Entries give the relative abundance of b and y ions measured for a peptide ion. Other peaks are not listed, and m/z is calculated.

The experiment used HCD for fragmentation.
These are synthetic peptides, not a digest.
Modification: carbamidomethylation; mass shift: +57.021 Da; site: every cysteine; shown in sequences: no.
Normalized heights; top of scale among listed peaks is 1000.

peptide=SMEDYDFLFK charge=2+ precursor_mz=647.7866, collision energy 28
147.113  60 "y(1)+"
219.080  350 "b(2)+"
294.181  140 "y(2)+"
348.122  70 "b(3)+"
407.265  70 "y(3)+"
416.716  10 "y(6)++"
463.149  40 "b(4)+"
554.334  90 "y(4)+"
604.271  60 "y(9)++"
669.361  110 "y(5)+"
832.424  190 "y(6)+"
947.451  390 "y(7)+"
1076.494  1000 "y(8)+"
1207.534  10 "y(9)+"

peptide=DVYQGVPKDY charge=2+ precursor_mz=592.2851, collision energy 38
182.081  60 "y(1)+"
215.103  190 "b(2)+"
297.108  40 "y(2)+"
378.166  30 "b(3)+"
425.203  230 "y(3)+"
522.256  1000 "y(4)+"
563.246  40 "b(5)+"
621.324  30 "y(5)+"
678.346  60 "y(6)+"
969.468  10 "y(8)+"

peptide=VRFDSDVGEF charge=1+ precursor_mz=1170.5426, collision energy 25
256.177  60 "b(2)+"
518.272  570 "b(4)+"
605.304  40 "b(5)+"
720.331  1000 "b(6)+"
819.400  80 "b(7)+"
876.421  30 "b(8)+"
1005.464  340 "b(9)+"

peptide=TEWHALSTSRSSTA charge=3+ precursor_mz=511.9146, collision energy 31
191.103  159 "y(2)+"
231.098  488 "b(2)+"
277.622  73 "b(4)++"
313.140  73 "b(5)++"
521.268  110 "y(5)+"
554.236  342 "b(4)+"
559.283  573 "y(11)++"
585.289  85 "b(10)++"
608.300  720 "y(6)+"
625.273  476 "b(5)+"
628.805  85 "b(11)++"
652.323  500 "y(12)++"
672.321  329 "b(12)++"
709.348  659 "y(7)+"
716.844  134 "y(13)++"
722.844  110 "b(13)++"
738.357  159 "b(6)+"
796.380  1000 "y(8)+"
909.464  415 "y(9)+"
980.501  841 "y(10)+"

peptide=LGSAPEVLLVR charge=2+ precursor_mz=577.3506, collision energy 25
171.113  150 "b(2)+"
175.119  50 "y(1)+"
258.145  220 "b(3)+"
274.187  50 "y(2)+"
329.182  300 "b(4)+"
387.271  70 "y(3)+"
413.263  970 "y(7)++"
426.235  10 "b(5)+"
448.782  140 "y(8)++"
492.298  30 "y(9)++"
500.355  90 "y(4)+"
520.809  20 "y(10)++"
599.424  50 "y(5)+"
654.346  10 "b(7)+"
728.466  50 "y(6)+"
825.519  1000 "y(7)+"
896.556  60 "y(8)+"
983.588  70 "y(9)+"
1040.610  100 "y(10)+"

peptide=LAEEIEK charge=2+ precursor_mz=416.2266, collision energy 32
147.113  190 "y(1)+"
185.128  340 "b(2)+"
276.155  390 "y(2)+"
314.171  30 "b(3)+"
359.685  10 "y(6)++"
389.239  280 "y(3)+"
443.214  120 "b(4)+"
518.282  240 "y(4)+"
647.325  600 "y(5)+"
718.362  1000 "y(6)+"

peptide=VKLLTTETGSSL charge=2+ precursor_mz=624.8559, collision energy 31
132.102  550 "y(1)+"
219.134  1000 "y(2)+"
228.171  210 "b(2)+"
306.166  80 "y(3)+"
341.255  150 "b(3)+"
363.187  40 "y(4)+"
393.242  10 "b(7)++"
454.339  190 "b(4)+"
464.235  220 "y(5)+"
472.277  20 "b(9)++"
515.793  30 "b(10)++"
555.386  130 "b(5)+"
559.309  50 "b(11)++"
593.278  60 "y(6)+"
656.434  80 "b(6)+"
694.325  60 "y(7)+"
785.477  120 "b(7)+"
795.373  90 "y(8)+"
886.524  100 "b(8)+"
908.457  20 "y(9)+"
943.546  130 "b(9)+"
1021.541  30 "y(10)+"
1030.578  280 "b(10)+"
1117.610  140 "b(11)+"
1149.636  30 "y(11)+"

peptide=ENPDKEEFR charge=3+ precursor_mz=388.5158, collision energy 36
175.119  440 "y(1)+"
226.119  170 "y(3)++"
244.093  30 "b(2)+"
322.187  1000 "y(2)+"
354.687  130 "y(5)++"
412.201  130 "y(6)++"
451.230  470 "y(3)+"
460.727  160 "y(7)++"
580.273  740 "y(4)+"
708.367  520 "y(5)+"
823.394  530 "y(6)+"
920.447  20 "y(7)+"

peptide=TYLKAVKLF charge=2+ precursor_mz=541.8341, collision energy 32
166.086  367 "y(1)+"
265.118  1000 "b(2)+"
279.170  326 "y(2)+"
353.237  82 "y(6)++"
378.202  184 "b(3)+"
402.753  41 "b(7)++"
407.265  265 "y(3)+"
409.779  224 "y(7)++"
459.295  347 "b(8)++"
491.310  122 "y(8)++"
506.334  102 "y(4)+"
676.403  428 "b(6)+"
705.466  490 "y(6)+"
804.498  143 "b(7)+"
818.550  490 "y(7)+"
917.582  122 "b(8)+"